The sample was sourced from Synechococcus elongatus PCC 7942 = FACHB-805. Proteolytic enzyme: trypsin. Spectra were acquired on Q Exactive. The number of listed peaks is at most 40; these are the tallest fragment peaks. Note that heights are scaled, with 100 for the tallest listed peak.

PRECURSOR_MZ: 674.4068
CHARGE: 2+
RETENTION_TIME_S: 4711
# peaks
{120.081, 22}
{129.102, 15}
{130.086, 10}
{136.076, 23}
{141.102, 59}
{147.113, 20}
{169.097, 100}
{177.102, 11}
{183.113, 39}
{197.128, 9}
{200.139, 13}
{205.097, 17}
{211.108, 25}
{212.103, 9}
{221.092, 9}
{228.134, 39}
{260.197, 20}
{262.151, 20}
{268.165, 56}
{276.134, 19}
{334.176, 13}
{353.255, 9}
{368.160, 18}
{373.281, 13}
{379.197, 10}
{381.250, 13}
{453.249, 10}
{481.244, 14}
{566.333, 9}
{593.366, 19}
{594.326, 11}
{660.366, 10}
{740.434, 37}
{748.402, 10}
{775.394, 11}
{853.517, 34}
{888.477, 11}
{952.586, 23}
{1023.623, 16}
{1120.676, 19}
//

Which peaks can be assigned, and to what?
147.113 y1 | 260.197 y2 | 373.281 y3 | 593.366 y5 | 740.434 y6 | 853.517 y7 | 952.586 y8 | 1023.623 y9 | 1120.676 y10 | 228.134 b2 | 129.102 y1-H2O | 130.086 y1-NH3 | 211.108 b2-NH3 | 379.197 b4-NH3 | 200.139 a2 | 141.102 internal PA-CO | 169.097 internal PA | 177.102 internal FG-CO | 205.097 internal FG | 212.103 internal NP | 221.092 internal GY | 268.165 internal PAV | 334.176 internal GYL | 368.160 internal FGY | 381.250 internal PAVI | 481.244 internal IFGY | 120.081 immonium F | 136.076 immonium Y

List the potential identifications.
LNPAVIFGYLLK
Est. probability: 99%

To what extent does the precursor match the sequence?
m/z (calc) = 674.4054; error = +2.1 ppm.

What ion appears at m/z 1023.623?
m/z 1023.623 is y9: the last 9 residues (AVIFGYLLK), charge 1+.

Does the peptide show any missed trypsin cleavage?
Zero.